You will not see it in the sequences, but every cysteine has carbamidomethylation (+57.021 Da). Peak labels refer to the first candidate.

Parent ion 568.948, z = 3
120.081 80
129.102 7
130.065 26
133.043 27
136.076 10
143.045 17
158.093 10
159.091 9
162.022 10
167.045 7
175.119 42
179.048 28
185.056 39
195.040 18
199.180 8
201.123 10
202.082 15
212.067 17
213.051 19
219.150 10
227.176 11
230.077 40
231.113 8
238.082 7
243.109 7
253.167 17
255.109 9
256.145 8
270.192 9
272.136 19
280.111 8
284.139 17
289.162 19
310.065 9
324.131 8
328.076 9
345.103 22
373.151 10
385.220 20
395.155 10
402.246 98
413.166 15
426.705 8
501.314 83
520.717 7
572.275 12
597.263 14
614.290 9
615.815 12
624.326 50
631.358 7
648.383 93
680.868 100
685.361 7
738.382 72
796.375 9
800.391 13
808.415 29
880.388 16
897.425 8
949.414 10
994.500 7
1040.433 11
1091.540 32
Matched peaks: y1 (175.119), y2 (289.162), y3 (402.246), y4 (501.314), y5 (648.383), y6 (808.415), y7 (994.500), y8 (1091.540), y9(2+) (624.326), y10(2+) (680.868), y11(2+) (738.382), b2 (230.077), b3 (345.103), b5 (614.290), b7 (897.425), y1-17 (158.093), y2-17 (272.136), y3-17 (385.220), y5-17 (631.358), y9-17(2+) (615.815), b2-18 (212.067), b2-17 (213.051), b3-17 (328.076), b5-17 (597.263), b7-17 (880.388), b8-17 (1040.433), b8-17(2+) (520.717), a2 (202.082), int PW-28 (256.145), int IR (270.192), int PW (284.139), imm F (120.081), imm C(cam) (133.043), imm W (159.091)
Best hit: DNDIRPWCFVLNR - very strong
Explained intensity: 74%
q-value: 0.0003
Source protein: Coagulation factor XII (F12, P00748)
Position in protein: 270-282
Species: Homo sapiens
Precursor neutral mass: 1703.822 Da

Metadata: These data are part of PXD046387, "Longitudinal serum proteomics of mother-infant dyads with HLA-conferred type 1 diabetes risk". Sample: Homo sapiens. Experimental condition: material: serum; clinical group: HLA-conferred type 1 diabetes risk; time: time of delivery. Cleavage enzyme: trypsin. Which instrument and fragmentation? Q Exactive HF and HCD.